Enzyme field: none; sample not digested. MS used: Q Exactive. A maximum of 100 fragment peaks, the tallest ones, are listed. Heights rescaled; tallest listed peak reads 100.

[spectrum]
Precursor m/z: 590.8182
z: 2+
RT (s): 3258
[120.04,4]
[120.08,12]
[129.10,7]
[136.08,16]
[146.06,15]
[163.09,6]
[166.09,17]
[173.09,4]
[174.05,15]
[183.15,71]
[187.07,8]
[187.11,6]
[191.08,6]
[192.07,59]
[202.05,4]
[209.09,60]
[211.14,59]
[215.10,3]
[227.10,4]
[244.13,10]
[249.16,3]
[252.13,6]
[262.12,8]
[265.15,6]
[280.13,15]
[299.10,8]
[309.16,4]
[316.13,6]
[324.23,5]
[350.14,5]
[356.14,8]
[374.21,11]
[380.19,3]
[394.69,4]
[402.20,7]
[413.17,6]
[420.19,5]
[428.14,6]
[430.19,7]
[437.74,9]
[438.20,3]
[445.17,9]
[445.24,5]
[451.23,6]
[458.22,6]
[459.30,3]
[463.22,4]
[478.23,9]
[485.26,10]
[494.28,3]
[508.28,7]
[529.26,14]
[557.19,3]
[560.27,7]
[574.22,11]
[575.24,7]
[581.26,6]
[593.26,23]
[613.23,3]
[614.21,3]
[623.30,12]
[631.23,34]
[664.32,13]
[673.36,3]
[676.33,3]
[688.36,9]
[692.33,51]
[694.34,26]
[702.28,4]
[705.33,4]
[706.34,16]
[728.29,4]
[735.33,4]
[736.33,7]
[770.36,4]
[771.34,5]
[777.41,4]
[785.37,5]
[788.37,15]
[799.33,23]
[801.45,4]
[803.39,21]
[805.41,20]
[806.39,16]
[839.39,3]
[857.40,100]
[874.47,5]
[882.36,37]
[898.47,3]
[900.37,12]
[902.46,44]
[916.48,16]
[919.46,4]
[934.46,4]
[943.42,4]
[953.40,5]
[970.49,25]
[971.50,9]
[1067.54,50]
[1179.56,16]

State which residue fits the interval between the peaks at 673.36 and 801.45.
They sit 128.09 apart, and that matches lysine (K) (residue mass 128.09).

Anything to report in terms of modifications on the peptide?
No, none.

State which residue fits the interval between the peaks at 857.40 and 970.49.
The residue mass of leucine or isoleucine (L/I) is 113.08, which matches the gap of 113.09.

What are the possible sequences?
IPIYADKDVF
Match confidence: very high

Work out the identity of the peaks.
120.08 F immonium | 136.08 Y immonium | 166.09 y1 | 183.15 a2 | 211.14 b2 | 265.15 y2 | 324.23 b3 | 350.14 int(YAD) | 374.21 int(PIY) | 445.24 int(PIYA) | 458.22 int(DKDV) | 463.22 int(IYAD) | 478.23 int(YADK) | 508.28 y4 | 560.27 int(PIYAD) | 623.30 y5 | 673.36 b6 | 676.33 y6-H2O | 688.36 int(PIYADK) | 694.34 y6 | 801.45 b7 | 839.39 y7-H2O | 857.40 y7 | 898.47 b8-H2O | 916.48 b8 | 970.49 y8 | 1067.54 y9

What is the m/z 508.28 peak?
The m/z 508.28 peak is y4, meaning the last 4 residues (KDVF), charge 1+.

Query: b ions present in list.
b2, b3, b6, b7 and b8.

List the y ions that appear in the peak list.
y1, y2, y4, y5, y6, y7, y8 and y9.